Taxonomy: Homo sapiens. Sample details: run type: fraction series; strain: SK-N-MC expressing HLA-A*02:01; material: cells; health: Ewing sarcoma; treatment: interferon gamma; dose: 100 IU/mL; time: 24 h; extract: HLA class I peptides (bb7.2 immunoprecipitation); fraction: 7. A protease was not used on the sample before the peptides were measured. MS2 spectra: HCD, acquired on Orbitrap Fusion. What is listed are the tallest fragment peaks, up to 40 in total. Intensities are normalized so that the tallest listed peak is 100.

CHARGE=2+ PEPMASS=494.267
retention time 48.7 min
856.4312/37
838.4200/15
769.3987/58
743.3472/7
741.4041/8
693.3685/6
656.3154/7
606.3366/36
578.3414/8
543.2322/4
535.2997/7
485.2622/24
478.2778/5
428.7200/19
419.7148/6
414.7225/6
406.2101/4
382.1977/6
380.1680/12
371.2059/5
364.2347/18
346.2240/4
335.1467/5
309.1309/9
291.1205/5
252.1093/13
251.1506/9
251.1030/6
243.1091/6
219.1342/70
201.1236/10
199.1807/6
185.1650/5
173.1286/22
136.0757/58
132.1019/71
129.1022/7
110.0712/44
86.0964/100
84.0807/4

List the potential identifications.
- ILHNGAYSL (near certain)

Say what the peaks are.
immonium L/I = 86.10, y1 = 132.10, y2 = 219.13, b7 = 769.40, immonium Y = 136.08, immonium H = 110.07, b8 = 856.43, b6 = 606.34, parent-H2O²⁺ = 485.26, b8²⁺ = 428.72, b3 = 364.23, b8-H2O = 838.42, int(HN) = 252.11, int(HNGA) = 380.17, y2-H2O = 201.12, int(LH) = 251.15, int(HNG) = 309.13, a6 = 578.34, a7 = 741.40, b5 = 535.30, y7-H2O = 743.35, int(YS) = 251.10, int(NGA) = 243.11, a2 = 199.18, b8-H2O²⁺ = 419.71, y3 = 382.20, b4 = 478.28, b3-H2O = 346.22